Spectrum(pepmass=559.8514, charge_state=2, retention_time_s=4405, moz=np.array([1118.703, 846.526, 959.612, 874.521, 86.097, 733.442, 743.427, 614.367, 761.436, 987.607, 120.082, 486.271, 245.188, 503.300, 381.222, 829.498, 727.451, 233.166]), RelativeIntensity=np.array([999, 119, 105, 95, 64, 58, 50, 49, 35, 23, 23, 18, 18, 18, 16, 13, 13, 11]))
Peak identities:
- precursor, 1118.703
- a(7), 846.526
- a(8), 959.612
- b(7), 874.521
- imm L/I, 86.097
- a(6), 733.442
- b(6)-H2O, 743.427
- b(5), 614.367
- b(6), 761.436
- b(8), 987.607
- imm F, 120.082
- b(4), 486.271
- y(2), 245.188
- b(6)++, 381.222
Proposed peptides: {"RLSEKFILL": 0.99}
Modifications: none; Precursor mass error: +2.1 ppm; Intensity explained: 97%; Protein: Mannosyl-oligosaccharide 1,2-alpha-mannosidase IB (MAN1A2, O60476); Residues the ladder does not order: R1-E4

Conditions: Derived from Homo sapiens. Sample conditions: run type: fraction series; strain: SK-N-MC expressing HLA-A*02:01; material: cells; health: Ewing sarcoma; treatment: untreated; extract: HLA class I peptides (bb7.2 immunoprecipitation); fraction: 3. These peptides were analyzed without prior protease digestion. Instrument = Orbitrap Fusion.